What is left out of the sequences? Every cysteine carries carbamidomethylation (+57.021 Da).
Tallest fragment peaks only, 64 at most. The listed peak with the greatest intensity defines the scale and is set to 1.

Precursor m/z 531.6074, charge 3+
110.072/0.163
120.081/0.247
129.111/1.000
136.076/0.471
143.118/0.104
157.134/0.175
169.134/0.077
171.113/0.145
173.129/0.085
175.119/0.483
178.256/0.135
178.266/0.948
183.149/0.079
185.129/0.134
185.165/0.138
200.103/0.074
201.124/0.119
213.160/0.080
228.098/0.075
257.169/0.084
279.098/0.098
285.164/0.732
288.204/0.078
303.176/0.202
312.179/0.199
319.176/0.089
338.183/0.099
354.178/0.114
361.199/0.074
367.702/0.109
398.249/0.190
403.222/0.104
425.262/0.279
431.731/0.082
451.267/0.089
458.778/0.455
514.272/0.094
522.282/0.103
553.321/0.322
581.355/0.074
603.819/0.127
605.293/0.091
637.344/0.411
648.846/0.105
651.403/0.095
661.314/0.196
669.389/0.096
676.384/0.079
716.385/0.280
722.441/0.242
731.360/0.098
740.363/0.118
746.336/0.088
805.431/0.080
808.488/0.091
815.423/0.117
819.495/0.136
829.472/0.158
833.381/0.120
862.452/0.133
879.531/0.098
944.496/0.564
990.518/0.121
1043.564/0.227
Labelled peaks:
m/z 110.072: immonium H
m/z 136.076: immonium Y
m/z 143.118: a2
m/z 171.113: b2
m/z 175.119: y1
m/z 312.179: y2
m/z 425.262: y3
m/z 522.282: y8^2+
m/z 553.321: y4
m/z 603.819: y9^2+
m/z 716.385: y5
m/z 731.360: y12-H2O^2+
m/z 740.363: y12^2+
m/z 746.336: b7-H2O
m/z 829.472: y6
m/z 944.496: y7
m/z 1043.564: y8
First choice: LGTDYVDLYQIHR
ID confidence: 0.99
Elemental formula: C72H109N19O22 | Calculated mass: 1591.7995 Da | Intensity explained: 32% | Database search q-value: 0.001 | Protein: Probable oxidoreductase (Aldo/keto reductase) protein (RHE_CH03774, Q2K3R3) | Location: 118-130 | Residues the ladder does not order: T3-D4

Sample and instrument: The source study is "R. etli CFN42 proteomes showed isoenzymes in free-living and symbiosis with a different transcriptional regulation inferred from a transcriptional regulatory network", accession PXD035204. Sample origin: Rhizobium etli CFN 42. Sample conditions: strain: CFN42; material: free-living cells; setting: free-living culture; time: 6 h growth; medium: minimal medium with ammonium chloride and succinate. The digesting enzyme was trypsin. Run on LTQ, fragmented with HCD.